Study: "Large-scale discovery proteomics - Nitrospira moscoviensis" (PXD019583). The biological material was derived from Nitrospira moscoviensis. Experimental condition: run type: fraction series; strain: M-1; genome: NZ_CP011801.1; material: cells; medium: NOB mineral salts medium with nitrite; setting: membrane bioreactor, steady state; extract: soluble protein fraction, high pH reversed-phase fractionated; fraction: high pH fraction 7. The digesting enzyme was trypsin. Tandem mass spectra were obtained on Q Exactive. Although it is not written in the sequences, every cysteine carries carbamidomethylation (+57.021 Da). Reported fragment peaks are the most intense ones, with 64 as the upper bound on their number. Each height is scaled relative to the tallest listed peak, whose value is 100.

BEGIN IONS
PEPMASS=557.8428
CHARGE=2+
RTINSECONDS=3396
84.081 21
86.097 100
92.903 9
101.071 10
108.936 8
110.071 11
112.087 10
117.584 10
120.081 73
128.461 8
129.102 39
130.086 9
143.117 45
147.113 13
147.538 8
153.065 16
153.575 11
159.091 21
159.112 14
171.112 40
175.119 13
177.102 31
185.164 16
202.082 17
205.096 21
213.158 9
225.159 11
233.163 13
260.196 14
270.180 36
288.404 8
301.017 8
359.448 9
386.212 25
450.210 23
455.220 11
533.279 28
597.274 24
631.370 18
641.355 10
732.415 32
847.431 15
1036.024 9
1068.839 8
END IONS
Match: GIVLTGGGSLLK
P(correct): 0.99
Chemical formula: C50H91N13O15; Calculated monoisotopic mass: 1113.6758 Da; Error: -4.2 ppm; Backbone bonds with an ion: 6 of 11; From protein: Cell shape-determining protein MreB (mreB, A0A0K2G8L5); Residues: 287-298; Organism: Nitrospira moscoviensis; Precursor neutral mass: 1113.671 Da
Assignments:
mz,ion
84.081,immonium K-NH3
86.097,immonium L/I
129.102,y1-H2O
130.086,y1-NH3
143.117,a2
147.113,y1
171.112,b2
202.082,int. GGS
260.196,y2
270.180,b3
631.370,y7
732.415,y8